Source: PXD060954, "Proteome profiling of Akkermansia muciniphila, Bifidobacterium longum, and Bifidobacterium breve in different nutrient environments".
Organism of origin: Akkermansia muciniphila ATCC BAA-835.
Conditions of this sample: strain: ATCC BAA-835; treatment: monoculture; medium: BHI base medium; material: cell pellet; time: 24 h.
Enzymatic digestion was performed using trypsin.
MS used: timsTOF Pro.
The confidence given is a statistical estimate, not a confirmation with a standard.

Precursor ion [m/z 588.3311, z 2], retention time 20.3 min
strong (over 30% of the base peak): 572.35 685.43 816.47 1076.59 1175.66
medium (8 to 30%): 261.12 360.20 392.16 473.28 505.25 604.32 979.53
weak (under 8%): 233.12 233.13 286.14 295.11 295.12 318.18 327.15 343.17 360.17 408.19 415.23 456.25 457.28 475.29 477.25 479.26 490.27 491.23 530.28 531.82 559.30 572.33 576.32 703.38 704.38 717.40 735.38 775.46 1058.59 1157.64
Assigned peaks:
y(4): 473.28
y(5): 572.35
y(6): 685.43
y(8): 979.53
y(8)^2+: 490.27
y(9): 1076.59
b(3): 360.20
b(4): 491.23
b(5): 604.32
b(6): 703.38
b(7): 816.47
y(3)-NH3: 343.17
y(9)-NH3^2+: 530.28
a(5): 576.32
precursor: 1175.66
PY internal: 261.12
PYM internal: 392.16
YML internal: 408.19
PYML internal: 505.25
PYMLVL internal: 717.40
Best match: VPYMLVLGQR (secure, 99%)
Mods: none
Molecular formula: C54H90N14O13S
Theoretical neutral mass: 1174.6533 Da
Mass error: -4.8 ppm
Share of listed intensity explained: 91%
Cleavages seen: 7 of 9
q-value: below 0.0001
Observed mass: 1174.648 Da
Order taken from the database: G8-R10